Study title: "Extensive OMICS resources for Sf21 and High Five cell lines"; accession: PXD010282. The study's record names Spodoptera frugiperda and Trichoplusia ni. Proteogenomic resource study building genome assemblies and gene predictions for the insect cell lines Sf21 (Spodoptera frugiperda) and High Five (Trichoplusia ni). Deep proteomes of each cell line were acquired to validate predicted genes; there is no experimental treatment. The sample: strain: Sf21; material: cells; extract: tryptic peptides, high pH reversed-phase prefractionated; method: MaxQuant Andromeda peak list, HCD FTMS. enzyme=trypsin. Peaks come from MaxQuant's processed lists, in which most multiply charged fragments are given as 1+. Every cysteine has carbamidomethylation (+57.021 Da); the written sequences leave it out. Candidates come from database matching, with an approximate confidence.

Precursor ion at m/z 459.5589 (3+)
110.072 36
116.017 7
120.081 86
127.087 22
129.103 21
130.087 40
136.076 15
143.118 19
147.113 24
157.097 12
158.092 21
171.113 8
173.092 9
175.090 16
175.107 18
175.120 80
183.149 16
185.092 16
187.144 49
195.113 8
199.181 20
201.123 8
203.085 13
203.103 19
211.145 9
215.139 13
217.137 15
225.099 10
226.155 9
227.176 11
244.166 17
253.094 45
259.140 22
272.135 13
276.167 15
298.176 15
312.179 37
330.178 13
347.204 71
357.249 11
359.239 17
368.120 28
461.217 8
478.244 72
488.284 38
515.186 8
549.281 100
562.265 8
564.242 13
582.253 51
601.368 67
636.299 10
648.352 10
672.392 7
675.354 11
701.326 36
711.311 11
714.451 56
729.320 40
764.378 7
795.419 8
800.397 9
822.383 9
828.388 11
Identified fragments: {"110.07": "imm. H", "120.08": "imm. F", "143.12": "internal-VA-CO", "158.09": "y1-NH3", "171.11": "internal-VA", "173.09": "internal-AT", "175.09": "internal-AM-CO", "175.12": "y1", "187.14": "a2", "203.09": "internal-AM", "215.14": "b2", "225.10": "internal-DH-CO", "253.09": "internal-DH", "259.14": "y2-NH3", "276.17": "y2", "330.18": "y3-NH3", "347.20": "y3", "368.12": "internal-DHD", "461.22": "y4-NH3", "478.24": "y4", "515.19": "internal-DHDF", "549.28": "y5", "564.24": "b5-H2O", "582.25": "b5", "648.35": "y6", "701.33": "a6", "711.31": "b6-H2O", "729.32": "b6", "795.42": "y7", "800.40": "a7", "828.39": "b7"}
Call: TLDHDFVAMATR (confidence 99%)
Mods: none
Molecular formula: C59H93N17O19S
Theoretical neutral mass: 1375.6554 Da
Precursor error: -0.4 ppm
Backbone bonds with an ion: 8 of 11
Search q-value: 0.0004
Observed mass: 1375.655 Da
Residues whose order the peaks leave open: T1-L2, D3-D5